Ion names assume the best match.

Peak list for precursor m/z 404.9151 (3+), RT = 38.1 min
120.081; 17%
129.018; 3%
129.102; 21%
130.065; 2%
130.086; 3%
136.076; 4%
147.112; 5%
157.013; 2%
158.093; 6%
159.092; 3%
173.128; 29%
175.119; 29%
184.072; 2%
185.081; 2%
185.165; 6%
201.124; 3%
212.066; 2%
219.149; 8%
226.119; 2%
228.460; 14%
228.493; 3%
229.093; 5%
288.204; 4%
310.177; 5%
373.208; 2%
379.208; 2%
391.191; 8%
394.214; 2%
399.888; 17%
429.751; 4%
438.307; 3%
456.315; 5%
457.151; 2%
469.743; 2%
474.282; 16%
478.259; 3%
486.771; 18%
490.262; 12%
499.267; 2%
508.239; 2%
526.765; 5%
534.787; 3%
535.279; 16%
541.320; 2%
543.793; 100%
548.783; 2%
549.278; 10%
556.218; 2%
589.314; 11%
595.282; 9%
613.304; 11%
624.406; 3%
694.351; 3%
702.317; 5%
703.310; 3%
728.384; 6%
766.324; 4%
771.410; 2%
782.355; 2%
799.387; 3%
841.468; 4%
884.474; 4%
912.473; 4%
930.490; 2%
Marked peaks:
175.12	y1
391.19	y3
490.26	y4
379.21	y7^2+
456.32	b4
624.41	b6
158.09	y1-NH3
438.31	b4-H2O
Shortlist:
  KLITPAVVSER (prob. 75%)

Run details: Origin (species): Homo sapiens. Sample details: strain: HEK-293T; material: nuclear extract; extract: mNeonGreen-Trap immunoprecipitation. Peptides were produced with trypsin as the protease. Run on Orbitrap Exploris 480, fragmented with HCD.